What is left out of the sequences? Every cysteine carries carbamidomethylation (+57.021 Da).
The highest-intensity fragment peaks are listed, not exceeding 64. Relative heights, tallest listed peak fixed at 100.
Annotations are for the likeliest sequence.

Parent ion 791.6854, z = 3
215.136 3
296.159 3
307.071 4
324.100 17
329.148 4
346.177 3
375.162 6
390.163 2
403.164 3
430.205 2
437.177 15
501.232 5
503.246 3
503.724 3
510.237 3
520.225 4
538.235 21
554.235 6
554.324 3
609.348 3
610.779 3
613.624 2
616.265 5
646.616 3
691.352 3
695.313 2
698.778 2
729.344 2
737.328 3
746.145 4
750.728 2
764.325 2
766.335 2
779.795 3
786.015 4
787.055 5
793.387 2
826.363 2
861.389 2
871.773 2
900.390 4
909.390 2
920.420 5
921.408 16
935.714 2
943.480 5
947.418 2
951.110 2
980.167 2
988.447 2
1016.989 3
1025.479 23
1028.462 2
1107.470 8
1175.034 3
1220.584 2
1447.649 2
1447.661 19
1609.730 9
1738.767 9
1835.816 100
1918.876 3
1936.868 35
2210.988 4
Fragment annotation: 1835.816 = b16+, 538.235 = y4+, 501.232 = y8-H2O++, 329.148 = y5-H2O++, 786.015 = precursor-NH3+++, 520.225 = y4-H2O+, 510.237 = y8++, 1447.649 = y12+
Likeliest peptide: HILEDSCAELGESKEHM(+15.99)ESR
Match confidence: 0.60

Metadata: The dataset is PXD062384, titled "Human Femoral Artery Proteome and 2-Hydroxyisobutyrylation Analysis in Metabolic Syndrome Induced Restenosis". Sample species: Homo sapiens. Proteins were subjected to digestion with trypsin. The spectra were recorded on timsTOF Pro. Fragments with a clear isotope pattern were recalculated as singly charged ions.